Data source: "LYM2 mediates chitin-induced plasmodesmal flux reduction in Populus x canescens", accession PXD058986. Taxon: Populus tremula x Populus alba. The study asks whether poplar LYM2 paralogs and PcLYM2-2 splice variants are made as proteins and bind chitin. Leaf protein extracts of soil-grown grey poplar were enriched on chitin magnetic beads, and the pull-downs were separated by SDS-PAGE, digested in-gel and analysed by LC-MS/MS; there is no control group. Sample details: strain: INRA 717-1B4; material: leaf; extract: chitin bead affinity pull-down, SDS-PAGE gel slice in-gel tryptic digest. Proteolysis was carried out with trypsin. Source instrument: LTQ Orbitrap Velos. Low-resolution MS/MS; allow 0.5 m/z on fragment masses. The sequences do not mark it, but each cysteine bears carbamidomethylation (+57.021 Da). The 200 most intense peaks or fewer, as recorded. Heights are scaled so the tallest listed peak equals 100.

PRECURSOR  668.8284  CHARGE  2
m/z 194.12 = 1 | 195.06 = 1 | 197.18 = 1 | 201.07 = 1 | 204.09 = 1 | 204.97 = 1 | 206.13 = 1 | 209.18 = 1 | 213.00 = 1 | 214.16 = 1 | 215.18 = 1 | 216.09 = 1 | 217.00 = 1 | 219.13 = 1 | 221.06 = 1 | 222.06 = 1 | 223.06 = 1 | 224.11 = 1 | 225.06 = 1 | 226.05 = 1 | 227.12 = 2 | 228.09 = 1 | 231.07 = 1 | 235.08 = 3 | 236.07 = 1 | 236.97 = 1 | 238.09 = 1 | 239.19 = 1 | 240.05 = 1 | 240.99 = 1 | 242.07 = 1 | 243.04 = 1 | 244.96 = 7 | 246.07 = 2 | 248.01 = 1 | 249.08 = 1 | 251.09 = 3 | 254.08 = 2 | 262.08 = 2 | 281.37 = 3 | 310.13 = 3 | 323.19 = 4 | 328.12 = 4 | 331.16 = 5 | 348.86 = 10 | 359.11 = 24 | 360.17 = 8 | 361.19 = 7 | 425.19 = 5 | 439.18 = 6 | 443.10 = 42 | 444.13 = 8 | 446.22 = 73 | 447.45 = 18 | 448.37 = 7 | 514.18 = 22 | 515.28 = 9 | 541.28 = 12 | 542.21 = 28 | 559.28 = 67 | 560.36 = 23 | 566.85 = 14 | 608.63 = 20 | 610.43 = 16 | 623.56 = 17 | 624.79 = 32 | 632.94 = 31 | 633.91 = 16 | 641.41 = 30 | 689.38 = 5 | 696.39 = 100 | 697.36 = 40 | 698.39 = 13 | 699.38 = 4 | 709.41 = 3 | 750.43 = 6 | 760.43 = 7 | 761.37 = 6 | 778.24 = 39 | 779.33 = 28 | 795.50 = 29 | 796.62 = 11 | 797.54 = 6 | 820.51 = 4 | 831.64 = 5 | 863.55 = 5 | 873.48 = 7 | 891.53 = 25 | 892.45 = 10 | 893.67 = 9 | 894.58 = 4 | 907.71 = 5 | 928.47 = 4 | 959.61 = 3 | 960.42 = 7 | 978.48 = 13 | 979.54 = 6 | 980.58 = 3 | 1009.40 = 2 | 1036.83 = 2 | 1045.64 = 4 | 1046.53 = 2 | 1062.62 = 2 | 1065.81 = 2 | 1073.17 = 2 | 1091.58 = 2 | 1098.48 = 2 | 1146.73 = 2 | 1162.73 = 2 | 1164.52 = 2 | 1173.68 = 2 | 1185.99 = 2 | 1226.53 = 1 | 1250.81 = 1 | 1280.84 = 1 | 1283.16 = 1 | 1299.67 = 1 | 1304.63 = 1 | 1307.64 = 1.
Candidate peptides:
- [Gln->pyro-Glu]-QSEDVVHLSPSR	confident
Monoisotopic mass: 1335.6419 Da; Precursor error: +0.3 ppm; Residues the ladder does not order: Q1-E3, S11-R12
Ions assigned: y2 262.08, b3-H2O 310.13, b3 328.12, y6 2+ 348.86, y3 359.11, y3 iso1 360.17, b4-H2O 425.19, b4 443.10, b4 iso1 444.13, y4 446.22, a5 514.18, y5-H2O 541.28, b5 542.21, y5 559.28, y5 iso1 560.36, b6 641.41, y6 696.39, y6 iso1 697.36, a7 750.43, b7-H2O 760.43, b7 778.24, y7 795.50, y7 iso1 796.62, b8-H2O 873.48, b8 891.53, b8 iso1 892.45, b9-H2O 960.42, b9 978.48, b9 iso1 979.54, y9 1009.40